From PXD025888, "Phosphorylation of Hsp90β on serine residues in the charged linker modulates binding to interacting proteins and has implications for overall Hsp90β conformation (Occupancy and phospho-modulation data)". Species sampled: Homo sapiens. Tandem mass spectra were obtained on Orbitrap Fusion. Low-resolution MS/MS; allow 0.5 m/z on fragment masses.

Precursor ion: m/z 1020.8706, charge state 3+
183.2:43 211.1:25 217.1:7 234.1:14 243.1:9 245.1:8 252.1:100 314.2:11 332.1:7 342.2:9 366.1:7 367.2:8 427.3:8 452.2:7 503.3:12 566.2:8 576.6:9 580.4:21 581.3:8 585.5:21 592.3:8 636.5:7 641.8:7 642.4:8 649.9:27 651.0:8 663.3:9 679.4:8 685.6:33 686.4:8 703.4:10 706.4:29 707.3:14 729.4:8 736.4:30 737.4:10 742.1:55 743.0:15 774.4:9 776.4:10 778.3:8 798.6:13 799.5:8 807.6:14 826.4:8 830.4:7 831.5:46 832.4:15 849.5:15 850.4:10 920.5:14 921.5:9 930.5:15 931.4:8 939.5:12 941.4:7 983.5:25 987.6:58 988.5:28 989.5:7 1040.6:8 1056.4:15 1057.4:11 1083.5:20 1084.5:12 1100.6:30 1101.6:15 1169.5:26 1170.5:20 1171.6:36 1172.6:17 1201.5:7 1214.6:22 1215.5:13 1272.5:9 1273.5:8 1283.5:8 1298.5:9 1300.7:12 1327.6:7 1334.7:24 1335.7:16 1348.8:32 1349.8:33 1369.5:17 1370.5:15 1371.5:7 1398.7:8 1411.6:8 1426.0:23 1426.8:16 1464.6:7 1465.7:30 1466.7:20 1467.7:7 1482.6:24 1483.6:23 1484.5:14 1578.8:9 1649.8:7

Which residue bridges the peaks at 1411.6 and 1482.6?
Gap of 71.0 observed, consistent with residue mass 71.0 for alanine (A).

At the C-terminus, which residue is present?
K (lysine).

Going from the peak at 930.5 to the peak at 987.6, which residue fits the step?
Between the peaks lies a gap of 57.1, matching glycine (G), for which the residue mass is 57.0.

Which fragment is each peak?
252.1,y_2+ +PK(+8.01)
367.2,y_3+ +D
503.3,y_4+ +K(+8.01)
703.4,y_6+ +SI
774.4,y_7+ +A
831.5,y_8+ +G
930.5,y_9+ +V
987.6,y_10+ +G
1100.6,y_11+ +L
1171.6,y_12+ +A
1334.7,y_13+ +Y
1465.7,y_14+ +M
1578.8,y_15+ +I
1649.8,y_16+ +A
1426.0,y_26++
211.1,b_2+ +LP
776.4,b_7+
939.5,b_8+ +Y
1040.6,b_9+ +T
1169.5,b_10+ +E
641.8,b_11++ +L
1411.6,b_12+ +E
706.4,b_12++
1482.6,b_13+ +A
742.1,b_13++
798.6,b_14++ +I
234.1,y_2-H2O+
1464.6,b_13-H2O+
183.2,a_2+
832.4,y_8+ M+1
931.4,y_9+ M+1
988.5,y_10+ M+1
1101.6,y_11+ M+1
1170.5,b_10+ M+1
1172.6,y_12+ M+1
1335.7,y_13+ M+1
1466.7,y_14+ M+1
1483.6,b_13+ M+1

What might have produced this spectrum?
LPPFSYAYTELEAIMYALGVGASIK(+8.01)DPK(+8.01) [almost certain]

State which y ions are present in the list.
y2, y3, y4, y6, y7, y8, y9, y10, y11, y12, y13, y14, y15, y16 and y26.